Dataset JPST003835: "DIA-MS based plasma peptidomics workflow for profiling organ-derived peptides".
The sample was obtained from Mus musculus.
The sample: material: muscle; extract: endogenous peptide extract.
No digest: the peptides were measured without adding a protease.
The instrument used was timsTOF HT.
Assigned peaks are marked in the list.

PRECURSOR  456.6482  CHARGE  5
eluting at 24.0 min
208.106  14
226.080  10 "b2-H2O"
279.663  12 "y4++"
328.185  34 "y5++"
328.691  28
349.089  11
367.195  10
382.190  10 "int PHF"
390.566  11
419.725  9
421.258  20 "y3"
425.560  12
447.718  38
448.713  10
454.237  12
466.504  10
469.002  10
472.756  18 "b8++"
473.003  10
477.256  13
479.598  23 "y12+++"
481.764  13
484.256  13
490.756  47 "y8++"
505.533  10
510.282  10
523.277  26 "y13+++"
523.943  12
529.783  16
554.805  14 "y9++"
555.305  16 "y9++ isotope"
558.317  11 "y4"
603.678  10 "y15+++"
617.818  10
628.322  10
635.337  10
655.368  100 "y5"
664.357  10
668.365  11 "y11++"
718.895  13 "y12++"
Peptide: ENLNKLMTNLKSTHPHFVR
Reliability: secure, 99%
Modified residues: none | Chemical formula: C100H163N31O28S | Calculated monoisotopic mass: 2278.2005 Da | Precursor mass error: +1.8 ppm | Intensity explained: 55% | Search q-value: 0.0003 | Organism: Mus musculus | Neutral mass: 2278.205 Da | Order not shown by the fragments: E1-N4, K5-L6, N9-L10, S12-H14, F17-R19